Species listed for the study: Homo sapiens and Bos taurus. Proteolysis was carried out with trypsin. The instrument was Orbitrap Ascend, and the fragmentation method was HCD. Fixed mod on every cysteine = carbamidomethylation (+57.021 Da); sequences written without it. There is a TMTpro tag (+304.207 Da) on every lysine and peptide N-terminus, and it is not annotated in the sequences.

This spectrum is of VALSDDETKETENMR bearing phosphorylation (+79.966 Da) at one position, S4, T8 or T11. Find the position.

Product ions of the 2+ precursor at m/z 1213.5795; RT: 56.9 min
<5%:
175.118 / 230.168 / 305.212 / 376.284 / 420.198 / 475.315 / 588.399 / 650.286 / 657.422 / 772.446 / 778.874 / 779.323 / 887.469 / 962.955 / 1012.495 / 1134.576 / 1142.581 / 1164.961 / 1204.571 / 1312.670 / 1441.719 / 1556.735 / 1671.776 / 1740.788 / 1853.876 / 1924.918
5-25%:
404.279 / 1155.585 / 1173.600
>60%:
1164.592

It is S4, and not T8, that fits y8 at 1312.670, y9 at 1441.719 and y10 at 1556.735. It is S4, and not T11, that fits y5 at 650.286, y9 at 1441.719 and y10 at 1556.735. Site = S4; peptide = VALS(ph)DDETKETENMR.

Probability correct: 0.99
Marked peaks: 175.118 -> y1 | 305.212 -> cleaved tag | 376.284 -> a1 | 404.279 -> b1 | 420.198 -> y3 | 475.315 -> b2 | 588.399 -> b3 | 650.286 -> y5 | 657.422 -> b4-H3PO4 | 772.446 -> b5-H3PO4 | 778.874 -> y10^2 | 779.323 -> y6 | 887.469 -> b6-H3PO4 | 962.955 -> y14-H3PO4^2 | 1164.592 -> parent-H3PO4^2 | 1204.571 -> parent-H2O^2 | 1312.670 -> y8 | 1441.719 -> y9 | 1556.735 -> y10 | 1671.776 -> y11 | 1740.788 -> y12-H3PO4 | 1853.876 -> y13-H3PO4 | 1924.918 -> y14-H3PO4